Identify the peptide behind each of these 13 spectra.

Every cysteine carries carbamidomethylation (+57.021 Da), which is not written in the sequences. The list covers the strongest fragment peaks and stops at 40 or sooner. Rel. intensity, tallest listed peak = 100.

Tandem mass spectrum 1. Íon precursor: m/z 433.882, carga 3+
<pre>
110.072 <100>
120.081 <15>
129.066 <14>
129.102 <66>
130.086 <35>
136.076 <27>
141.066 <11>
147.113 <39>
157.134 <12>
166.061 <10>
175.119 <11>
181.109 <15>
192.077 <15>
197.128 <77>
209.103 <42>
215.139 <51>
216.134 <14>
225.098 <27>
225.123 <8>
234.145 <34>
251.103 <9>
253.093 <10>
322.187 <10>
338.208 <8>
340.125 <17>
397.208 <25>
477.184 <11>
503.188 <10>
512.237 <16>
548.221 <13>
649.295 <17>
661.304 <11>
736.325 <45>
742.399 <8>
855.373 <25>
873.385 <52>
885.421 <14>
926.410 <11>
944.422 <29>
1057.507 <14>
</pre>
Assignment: ELLAHSHDYSK [very high]
Matched intensity: 80%
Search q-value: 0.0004
Residues the ladder does not order: E1-L2
Explained peaks:
m/z 147.113: y1
m/z 234.145: y2
m/z 397.208: y3
m/z 512.237: y4
m/z 649.295: y5
m/z 736.325: y6
m/z 873.385: y7
m/z 944.422: y8
m/z 1057.507: y9
m/z 129.102: y1-H2O
m/z 130.086: y1-NH3
m/z 216.134: y2-H2O
m/z 855.373: y7-H2O
m/z 926.410: y8-H2O
m/z 225.123: b2-H2O
m/z 338.208: b3-H2O
m/z 885.421: b8-H2O
m/z 215.139: a2
m/z 181.109: AH-CO internal
m/z 209.103: AH internal
m/z 225.098: HS internal
m/z 251.103: YS internal
m/z 253.093: HD internal
m/z 322.187: LAH internal
m/z 340.125: SHD internal
m/z 477.184: HSHD internal
m/z 503.188: SHDY internal
m/z 110.072: immonium H
m/z 136.076: immonium Y

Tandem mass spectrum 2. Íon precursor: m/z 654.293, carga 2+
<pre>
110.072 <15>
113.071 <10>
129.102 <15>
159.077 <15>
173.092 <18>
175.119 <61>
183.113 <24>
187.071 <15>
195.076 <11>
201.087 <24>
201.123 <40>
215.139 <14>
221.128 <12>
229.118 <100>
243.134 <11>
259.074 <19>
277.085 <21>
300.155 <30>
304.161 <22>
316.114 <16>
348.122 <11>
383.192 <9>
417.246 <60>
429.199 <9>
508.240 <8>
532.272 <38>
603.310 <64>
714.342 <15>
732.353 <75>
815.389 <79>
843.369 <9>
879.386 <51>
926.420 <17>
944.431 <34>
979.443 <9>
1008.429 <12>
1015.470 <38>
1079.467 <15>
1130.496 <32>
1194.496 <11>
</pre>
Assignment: LDAEM[Oxidation]EADIER [very high]
Matched intensity: 87%
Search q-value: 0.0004
Protein: non-specific serine/threonine protein kinase (LOC118277583, A0A9R0DGG8)
Protein positions: 506-516
Taxon: Spodoptera frugiperda
Residues the ladder does not order: none
Explained peaks:
m/z 175.119: y1
m/z 304.161: y2
m/z 417.246: y3
m/z 532.272: y4
m/z 603.310: y5
m/z 732.353: y6
m/z 879.386: y7
m/z 1008.429: y8
m/z 1079.467: y9
m/z 1194.496: y10
m/z 229.118: b2
m/z 300.155: b3
m/z 429.199: b4
m/z 714.342: y6-H2O
m/z 815.389: y7-CH4SO
m/z 944.431: y8-CH4SO
m/z 1015.470: y9-CH4SO
m/z 1130.496: y10-CH4SO
m/z 201.123: a2
m/z 159.077: DA-CO internal
m/z 173.092: AE-CO internal
m/z 187.071: DA internal
m/z 201.087: AE internal
m/z 215.139: IE-CO internal
m/z 243.134: IE internal
m/z 259.074: EM[Oxidation]-H2O internal
m/z 277.085: EM[Oxidation] internal
m/z 316.114: DAE internal
m/z 348.122: AEM[Oxidation] internal

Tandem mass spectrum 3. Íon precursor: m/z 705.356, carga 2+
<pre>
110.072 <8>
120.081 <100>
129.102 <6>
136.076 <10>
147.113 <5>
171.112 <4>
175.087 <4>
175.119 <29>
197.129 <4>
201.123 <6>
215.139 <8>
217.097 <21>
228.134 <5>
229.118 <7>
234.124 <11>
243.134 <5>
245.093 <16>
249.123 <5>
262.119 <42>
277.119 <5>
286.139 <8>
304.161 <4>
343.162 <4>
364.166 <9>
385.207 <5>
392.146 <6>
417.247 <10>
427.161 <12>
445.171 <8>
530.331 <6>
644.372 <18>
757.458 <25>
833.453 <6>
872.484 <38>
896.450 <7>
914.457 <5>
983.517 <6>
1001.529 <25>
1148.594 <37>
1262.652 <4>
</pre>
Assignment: FNFEDINILER [very high]
Matched intensity: 78%
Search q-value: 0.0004
Residues the ladder does not order: none
Explained peaks:
m/z 175.119: y1
m/z 304.161: y2
m/z 417.247: y3
m/z 530.331: y4
m/z 644.372: y5
m/z 757.458: y6
m/z 872.484: y7
m/z 1001.529: y8
m/z 1148.594: y9
m/z 1262.652: y10
m/z 262.119: b2
m/z 983.517: y8-H2O
m/z 245.093: b2-NH3
m/z 234.124: a2
m/z 201.123: DI-CO internal
m/z 215.139: LE-CO internal
m/z 228.134: IN internal
m/z 229.118: DI internal
m/z 243.134: LE internal
m/z 249.123: FE-CO internal
m/z 277.119: FE internal
m/z 343.162: DIN internal
m/z 392.146: FED internal
m/z 120.081: immonium F

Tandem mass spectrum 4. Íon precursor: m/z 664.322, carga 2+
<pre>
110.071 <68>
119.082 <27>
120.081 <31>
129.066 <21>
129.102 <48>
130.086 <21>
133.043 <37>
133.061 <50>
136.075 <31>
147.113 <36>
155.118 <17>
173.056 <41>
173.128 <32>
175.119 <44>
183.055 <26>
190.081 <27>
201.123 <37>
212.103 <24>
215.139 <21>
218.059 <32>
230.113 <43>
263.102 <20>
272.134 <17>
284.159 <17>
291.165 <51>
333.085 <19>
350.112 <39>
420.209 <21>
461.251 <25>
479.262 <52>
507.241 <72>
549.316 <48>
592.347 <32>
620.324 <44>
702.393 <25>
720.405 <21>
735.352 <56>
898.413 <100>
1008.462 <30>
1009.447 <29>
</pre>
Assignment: LSTQYDISEGSK [very high]
Matched intensity: 48%
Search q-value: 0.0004
Residues the ladder does not order: L1-S2, T3-Q4, G10-S11
Explained peaks:
m/z 147.113: y1
m/z 291.165: y3
m/z 420.209: y4
m/z 507.241: y5
m/z 620.324: y6
m/z 735.352: y7
m/z 898.413: y8
m/z 201.123: b2
m/z 129.102: y1-H2O
m/z 130.086: y1-NH3
m/z 1008.462: y9-H2O
m/z 1009.447: y9-NH3
m/z 284.159: b3-H2O
m/z 173.128: a2
m/z 212.103: TQ-H2O internal
m/z 230.113: TQ internal
m/z 136.075: immonium Y

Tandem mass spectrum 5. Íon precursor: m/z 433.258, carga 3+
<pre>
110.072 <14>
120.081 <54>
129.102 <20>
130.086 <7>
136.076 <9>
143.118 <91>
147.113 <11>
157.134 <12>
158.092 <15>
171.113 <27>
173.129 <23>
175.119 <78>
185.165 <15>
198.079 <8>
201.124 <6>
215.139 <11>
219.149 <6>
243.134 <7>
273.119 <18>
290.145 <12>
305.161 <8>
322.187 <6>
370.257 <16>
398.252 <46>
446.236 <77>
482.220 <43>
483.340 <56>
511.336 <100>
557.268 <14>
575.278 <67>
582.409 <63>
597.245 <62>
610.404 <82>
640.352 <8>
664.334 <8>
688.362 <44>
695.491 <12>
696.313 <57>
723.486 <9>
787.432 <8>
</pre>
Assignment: RGALIVIEGVDR [very high]
Matched intensity: 60%
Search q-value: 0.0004
Residues the ladder does not order: R1-L4, G9-V10
Explained peaks:
m/z 175.119: y1
m/z 290.145: y2
m/z 446.236: y4
m/z 575.278: y5
m/z 688.362: y6
m/z 787.432: y7
m/z 398.252: b4
m/z 511.336: b5
m/z 610.404: b6
m/z 723.486: b7
m/z 158.092: y1-NH3
m/z 273.119: y2-NH3
m/z 557.268: y5-H2O
m/z 370.257: a4
m/z 483.340: a5
m/z 582.409: a6
m/z 695.491: a7
m/z 215.139: IE-CO internal
m/z 243.134: IE internal

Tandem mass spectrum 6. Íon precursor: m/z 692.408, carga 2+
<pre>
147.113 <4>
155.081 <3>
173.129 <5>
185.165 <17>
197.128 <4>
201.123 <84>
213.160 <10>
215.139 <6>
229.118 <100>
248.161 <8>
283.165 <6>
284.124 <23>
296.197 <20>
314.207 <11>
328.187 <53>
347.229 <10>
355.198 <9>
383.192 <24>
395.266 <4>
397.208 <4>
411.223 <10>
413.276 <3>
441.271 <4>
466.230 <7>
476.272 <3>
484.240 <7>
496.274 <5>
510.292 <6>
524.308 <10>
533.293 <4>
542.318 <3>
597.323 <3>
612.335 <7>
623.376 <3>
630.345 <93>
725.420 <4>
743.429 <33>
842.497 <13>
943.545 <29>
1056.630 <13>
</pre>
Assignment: DIVITVLPGEVTK [very high]
Matched intensity: 92%
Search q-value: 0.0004
Residues the ladder does not order: D1-I2
Explained peaks:
m/z 147.113: y1
m/z 248.161: y2
m/z 347.229: y3
m/z 476.272: y4
m/z 533.293: y5
m/z 630.345: y6
m/z 743.429: y7
m/z 842.497: y8
m/z 943.545: y9
m/z 1056.630: y10
m/z 229.118: b2
m/z 328.187: b3
m/z 441.271: b4
m/z 542.318: b5
m/z 612.335: y6-H2O
m/z 725.420: y7-H2O
m/z 524.308: b5-H2O
m/z 623.376: b6-H2O
m/z 201.123: a2
m/z 413.276: a4
m/z 155.081: PG internal
m/z 185.165: IV-CO internal
m/z 197.128: IT-H2O internal
m/z 213.160: IV internal
m/z 215.139: IT internal
m/z 284.124: PGE internal
m/z 296.197: VIT-H2O internal
m/z 314.207: VIT internal
m/z 383.192: PGEV internal
m/z 397.208: LPGE internal
m/z 484.240: PGEVT internal

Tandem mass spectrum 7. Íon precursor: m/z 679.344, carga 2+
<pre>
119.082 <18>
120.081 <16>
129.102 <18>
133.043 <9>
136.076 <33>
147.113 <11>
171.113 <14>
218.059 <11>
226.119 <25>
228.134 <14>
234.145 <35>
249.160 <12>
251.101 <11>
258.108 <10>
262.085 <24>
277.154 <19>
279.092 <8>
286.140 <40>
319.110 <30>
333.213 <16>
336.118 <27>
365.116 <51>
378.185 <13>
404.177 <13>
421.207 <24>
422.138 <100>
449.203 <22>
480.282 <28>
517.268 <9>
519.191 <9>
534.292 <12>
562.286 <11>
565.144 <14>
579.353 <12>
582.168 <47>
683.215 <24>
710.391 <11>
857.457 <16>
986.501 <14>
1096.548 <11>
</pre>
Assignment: GSVQEFMVFVSK [very high]
Matched intensity: 27%
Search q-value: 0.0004
Protein: SFRICE_001176 (LOC126910790, A0A2H1VJ73)
Protein positions: 35-46
Taxon: Spodoptera frugiperda
Residues the ladder does not order: G1-Q4
Explained peaks:
m/z 147.113: y1
m/z 234.145: y2
m/z 333.213: y3
m/z 480.282: y4
m/z 579.353: y5
m/z 710.391: y6
m/z 857.457: y7
m/z 986.501: y8
m/z 129.102: y1-H2O
m/z 1096.548: y9-H2O
m/z 226.119: b3-H2O
m/z 378.185: FMV internal
m/z 120.081: immonium F

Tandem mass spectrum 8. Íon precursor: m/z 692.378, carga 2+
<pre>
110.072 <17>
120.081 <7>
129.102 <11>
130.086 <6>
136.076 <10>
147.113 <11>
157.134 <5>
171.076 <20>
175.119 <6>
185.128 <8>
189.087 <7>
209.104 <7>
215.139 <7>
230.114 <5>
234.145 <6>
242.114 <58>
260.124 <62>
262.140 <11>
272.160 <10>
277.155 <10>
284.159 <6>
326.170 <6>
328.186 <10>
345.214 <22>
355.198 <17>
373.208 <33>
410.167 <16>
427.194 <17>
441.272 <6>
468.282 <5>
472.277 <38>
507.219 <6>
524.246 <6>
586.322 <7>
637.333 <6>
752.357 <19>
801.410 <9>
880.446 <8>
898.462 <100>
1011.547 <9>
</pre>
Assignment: TSALLPGSANPIDK [very high]
Matched intensity: 77%
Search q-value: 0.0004
Residues the ladder does not order: T1-S2, G7-A9, P11-I12
Explained peaks:
m/z 147.113: y1
m/z 262.140: y2
m/z 472.277: y4
m/z 586.322: y5
m/z 801.410: y8
m/z 898.462: y9
m/z 1011.547: y10
m/z 189.087: b2
m/z 260.124: b3
m/z 373.208: b4
m/z 129.102: y1-H2O
m/z 130.086: y1-NH3
m/z 880.446: y9-H2O
m/z 171.076: b2-H2O
m/z 242.114: b3-H2O
m/z 355.198: b4-H2O
m/z 468.282: b5-H2O
m/z 345.214: a4
m/z 157.134: AL-CO internal
m/z 185.128: AL internal
m/z 272.160: SAL internal
m/z 326.170: PID internal
m/z 427.194: PGSAN internal
m/z 524.246: PGSANP internal

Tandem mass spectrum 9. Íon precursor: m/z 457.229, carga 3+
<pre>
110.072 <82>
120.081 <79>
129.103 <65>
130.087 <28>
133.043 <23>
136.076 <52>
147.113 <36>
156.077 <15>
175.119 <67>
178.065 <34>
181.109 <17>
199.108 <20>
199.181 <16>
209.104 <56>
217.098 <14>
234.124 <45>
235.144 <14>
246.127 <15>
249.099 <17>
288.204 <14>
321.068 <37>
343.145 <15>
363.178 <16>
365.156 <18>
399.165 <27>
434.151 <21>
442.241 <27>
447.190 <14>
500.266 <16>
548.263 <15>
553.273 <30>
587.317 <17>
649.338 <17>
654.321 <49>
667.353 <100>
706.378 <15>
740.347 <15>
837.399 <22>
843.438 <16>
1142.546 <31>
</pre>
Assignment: CCILGVPQHASK [high]
Matched intensity: 39%
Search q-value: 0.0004
Residues the ladder does not order: L4-V6, P7-Q8, H9-S11
Explained peaks:
m/z 147.113: y1
m/z 442.241: y4
m/z 667.353: y6
m/z 321.068: b2
m/z 434.151: b3
m/z 129.103: y1-H2O
m/z 130.087: y1-NH3
m/z 553.273: y5-NH3
m/z 649.338: y6-H2O
m/z 133.043: a1
m/z 363.178: PQH internal
m/z 110.072: immonium H

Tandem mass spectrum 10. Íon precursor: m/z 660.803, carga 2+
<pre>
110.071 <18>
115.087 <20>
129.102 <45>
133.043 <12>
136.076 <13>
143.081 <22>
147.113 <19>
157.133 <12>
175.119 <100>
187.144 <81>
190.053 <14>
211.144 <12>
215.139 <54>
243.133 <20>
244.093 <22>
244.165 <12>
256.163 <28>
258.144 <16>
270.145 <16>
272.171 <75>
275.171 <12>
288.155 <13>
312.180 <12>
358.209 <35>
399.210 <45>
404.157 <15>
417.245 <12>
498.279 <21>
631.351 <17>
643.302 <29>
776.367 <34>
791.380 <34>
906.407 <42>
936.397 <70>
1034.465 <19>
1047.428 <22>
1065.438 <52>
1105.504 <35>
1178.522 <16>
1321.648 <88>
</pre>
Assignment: AALECDYVSHR [very high]
Matched intensity: 39%
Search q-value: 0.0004
Residues the ladder does not order: D6-Y7
Explained peaks:
m/z 175.119: y1
m/z 312.180: y2
m/z 399.210: y3
m/z 498.279: y4
m/z 776.367: y6
m/z 936.397: y7
m/z 1065.438: y8
m/z 1178.522: y9
m/z 143.081: b2
m/z 256.163: b3
m/z 1047.428: y8-H2O
m/z 115.087: a2
m/z 110.071: immonium H
m/z 133.043: immonium C(cam)
m/z 136.076: immonium Y

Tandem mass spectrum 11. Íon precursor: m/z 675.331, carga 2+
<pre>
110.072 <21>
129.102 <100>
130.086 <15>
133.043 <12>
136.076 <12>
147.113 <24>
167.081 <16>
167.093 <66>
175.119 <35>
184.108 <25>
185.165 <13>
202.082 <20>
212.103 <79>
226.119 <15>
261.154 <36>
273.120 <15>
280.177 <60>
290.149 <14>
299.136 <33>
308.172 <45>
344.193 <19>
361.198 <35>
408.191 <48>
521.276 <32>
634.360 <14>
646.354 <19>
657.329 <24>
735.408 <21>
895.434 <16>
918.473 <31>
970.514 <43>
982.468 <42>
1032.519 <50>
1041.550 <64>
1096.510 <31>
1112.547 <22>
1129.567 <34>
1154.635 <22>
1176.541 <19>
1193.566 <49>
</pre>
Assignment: GVPNSCTLIM[Oxidation]NK [very high]
Matched intensity: 48%
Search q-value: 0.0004
Residues the ladder does not order: G1-V2
Explained peaks:
m/z 147.113: y1
m/z 261.154: y2
m/z 408.191: y3
m/z 521.276: y4
m/z 634.360: y5
m/z 735.408: y6
m/z 895.434: y7
m/z 982.468: y8
m/z 1096.510: y9
m/z 1193.566: y10
m/z 130.086: y1-NH3
m/z 344.193: y3-CH4SO
m/z 918.473: y8-CH4SO
m/z 1032.519: y9-CH4SO
m/z 1129.567: y10-CH4SO
m/z 1176.541: y10-NH3
m/z 129.102: a2
m/z 299.136: PNS internal
m/z 133.043: immonium C(cam)

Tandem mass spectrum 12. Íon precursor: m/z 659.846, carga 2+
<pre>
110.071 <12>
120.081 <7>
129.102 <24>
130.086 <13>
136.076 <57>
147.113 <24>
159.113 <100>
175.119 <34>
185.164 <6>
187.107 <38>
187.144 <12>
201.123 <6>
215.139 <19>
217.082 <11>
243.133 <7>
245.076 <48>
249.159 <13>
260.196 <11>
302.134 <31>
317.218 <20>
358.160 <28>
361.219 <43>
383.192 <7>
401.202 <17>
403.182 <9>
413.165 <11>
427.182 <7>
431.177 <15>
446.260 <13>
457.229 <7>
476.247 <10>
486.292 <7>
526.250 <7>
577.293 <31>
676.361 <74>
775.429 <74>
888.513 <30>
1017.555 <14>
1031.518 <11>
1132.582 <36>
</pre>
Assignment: SVDELVVTDSVR [very high]
Matched intensity: 72%
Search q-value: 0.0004
Residues the ladder does not order: S1-V2, S10-V11
Explained peaks:
m/z 175.119: y1
m/z 361.219: y3
m/z 476.247: y4
m/z 577.293: y5
m/z 676.361: y6
m/z 775.429: y7
m/z 888.513: y8
m/z 1017.555: y9
m/z 1132.582: y10
m/z 187.107: b2
m/z 302.134: b3
m/z 431.177: b4
m/z 413.165: b4-H2O
m/z 526.250: b5-H2O
m/z 159.113: a2
m/z 403.182: a4
m/z 201.123: VT internal
m/z 215.139: EL-CO internal
m/z 217.082: TD internal
m/z 243.133: EL internal
m/z 245.076: DE internal
m/z 358.160: DEL internal
m/z 457.229: VDEL internal

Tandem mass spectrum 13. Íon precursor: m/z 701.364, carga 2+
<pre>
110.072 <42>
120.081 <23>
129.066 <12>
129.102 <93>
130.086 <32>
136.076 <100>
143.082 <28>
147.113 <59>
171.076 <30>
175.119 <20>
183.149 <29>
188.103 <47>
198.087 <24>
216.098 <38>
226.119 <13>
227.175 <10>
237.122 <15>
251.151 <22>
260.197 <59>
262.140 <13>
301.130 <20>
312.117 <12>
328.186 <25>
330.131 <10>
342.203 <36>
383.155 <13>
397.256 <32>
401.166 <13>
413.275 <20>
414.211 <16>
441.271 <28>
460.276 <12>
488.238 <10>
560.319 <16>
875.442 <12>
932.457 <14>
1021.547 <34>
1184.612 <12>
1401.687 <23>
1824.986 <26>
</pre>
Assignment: KNNIDDIEAELK [high]
Matched intensity: 26%
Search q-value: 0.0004
Residues the ladder does not order: K1-I4, D5-E8, A9-E10
Explained peaks:
m/z 147.113: y1
m/z 260.197: y2
m/z 460.276: y4
m/z 932.457: y8
m/z 129.102: y1-H2O
m/z 130.086: y1-NH3
m/z 226.119: b2-NH3

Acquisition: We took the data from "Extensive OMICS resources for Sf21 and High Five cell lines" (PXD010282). Organisms in this study: Spodoptera frugiperda and Trichoplusia ni. The proteins underwent trypsin digestion. Peaks come from MaxQuant's processed lists, in which most multiply charged fragments are given as 1+.